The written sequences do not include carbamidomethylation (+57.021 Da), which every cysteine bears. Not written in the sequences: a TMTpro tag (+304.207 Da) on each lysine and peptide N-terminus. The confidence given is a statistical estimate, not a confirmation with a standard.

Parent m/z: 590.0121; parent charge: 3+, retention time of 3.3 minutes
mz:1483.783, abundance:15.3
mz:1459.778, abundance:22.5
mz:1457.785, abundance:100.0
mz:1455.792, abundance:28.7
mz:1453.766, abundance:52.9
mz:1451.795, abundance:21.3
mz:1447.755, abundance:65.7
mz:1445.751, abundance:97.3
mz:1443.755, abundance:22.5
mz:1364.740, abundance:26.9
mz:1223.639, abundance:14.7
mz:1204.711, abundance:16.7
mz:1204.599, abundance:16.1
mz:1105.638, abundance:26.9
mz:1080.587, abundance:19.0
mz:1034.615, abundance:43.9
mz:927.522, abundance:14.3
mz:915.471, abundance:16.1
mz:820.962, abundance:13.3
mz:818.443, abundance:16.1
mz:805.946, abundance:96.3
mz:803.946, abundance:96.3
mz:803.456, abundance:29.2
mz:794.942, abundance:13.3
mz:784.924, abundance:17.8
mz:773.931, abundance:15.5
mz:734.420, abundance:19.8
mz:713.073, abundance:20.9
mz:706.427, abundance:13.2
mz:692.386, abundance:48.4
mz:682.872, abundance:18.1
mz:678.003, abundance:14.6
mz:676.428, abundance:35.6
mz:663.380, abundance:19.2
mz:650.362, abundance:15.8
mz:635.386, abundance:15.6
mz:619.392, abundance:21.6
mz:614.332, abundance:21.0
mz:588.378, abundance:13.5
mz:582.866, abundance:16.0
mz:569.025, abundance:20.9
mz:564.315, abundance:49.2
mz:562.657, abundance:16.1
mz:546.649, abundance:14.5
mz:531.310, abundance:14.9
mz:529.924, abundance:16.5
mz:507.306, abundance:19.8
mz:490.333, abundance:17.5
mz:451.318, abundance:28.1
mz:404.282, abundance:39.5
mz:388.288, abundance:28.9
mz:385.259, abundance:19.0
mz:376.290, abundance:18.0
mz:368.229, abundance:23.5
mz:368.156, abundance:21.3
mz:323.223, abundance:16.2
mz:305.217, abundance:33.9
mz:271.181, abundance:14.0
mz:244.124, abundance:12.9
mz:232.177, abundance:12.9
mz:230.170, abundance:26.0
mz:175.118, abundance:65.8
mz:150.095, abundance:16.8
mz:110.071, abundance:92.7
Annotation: y1 = 175.118, y3 = 385.259, y6 = 1034.615, y7 = 1105.638, y8 = 1204.711, y9 = 1364.740, y9++ = 682.872, b1 = 404.282, b2 = 564.315, b3 = 663.380, b4 = 734.420, b7++ = 692.386, y2-NH3 = 271.181, y3-NH3 = 368.229, a1 = 376.290, a3 = 635.386, a4 = 706.427, int CGK = 650.362
Match: VCVACGKPIR - very strong
Monoisotopic mass: 1767.0145 Da
Error: +0.0 ppm
Share of listed intensity explained: 27%
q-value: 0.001
Organism: Homo sapiens
Precursor neutral mass: 1767.014 Da

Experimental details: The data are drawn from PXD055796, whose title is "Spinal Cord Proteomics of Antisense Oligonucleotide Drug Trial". Species of origin: Homo sapiens. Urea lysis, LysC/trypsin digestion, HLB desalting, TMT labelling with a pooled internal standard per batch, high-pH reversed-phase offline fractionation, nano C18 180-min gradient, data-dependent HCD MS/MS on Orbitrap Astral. Sample details: run type: fraction series; material: spinal cord tissue; extract: high-pH reversed-phase peptide fraction; fraction: 23. Digestion of the proteins employed trypsin. For these measurements the instrument was Orbitrap Astral and fragmentation was done by HCD.